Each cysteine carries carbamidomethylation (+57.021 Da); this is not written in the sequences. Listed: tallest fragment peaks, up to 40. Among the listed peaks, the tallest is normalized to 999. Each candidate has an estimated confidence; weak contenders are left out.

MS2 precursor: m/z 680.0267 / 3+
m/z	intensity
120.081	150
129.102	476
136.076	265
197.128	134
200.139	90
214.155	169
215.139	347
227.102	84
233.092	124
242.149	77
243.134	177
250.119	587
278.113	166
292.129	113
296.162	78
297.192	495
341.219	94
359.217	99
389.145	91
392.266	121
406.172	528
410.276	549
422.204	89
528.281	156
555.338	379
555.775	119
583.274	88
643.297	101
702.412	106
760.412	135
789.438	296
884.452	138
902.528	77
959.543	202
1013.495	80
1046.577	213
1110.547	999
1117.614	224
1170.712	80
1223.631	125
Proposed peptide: NYQIPAKIPELQDFSFK (0.99)
Monoisotopic mass: 2037.0571 Da
Precursor mass error: +0.6 ppm
Matched intensity: 72%
Bond coverage: 8 of 16
Order not shown by the fragments: N1-Y2, P5-K7, L11-D13, F14-K17
Fragment matches:
120.081	imm(F)
129.102	y1-H2O
136.076	imm(Y)
200.139	int. AK
214.155	int. QI-CO
215.139	int. EL-CO
227.102	int. PE
242.149	int. QI
243.134	int. EL
250.119	a2
278.113	b2
292.129	int. YQ
297.192	int. PAK
389.145	b3-NH3
406.172	b3
410.276	int. IPAK
528.281	y4
555.775	y9++
583.274	int. PELQD
760.412	y13++
884.452	y7
1013.495	y8
1110.547	y9
1223.631	y10

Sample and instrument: The sample: run type: standard. Fragmentation was carried out by HCD. Source: synthetic peptides.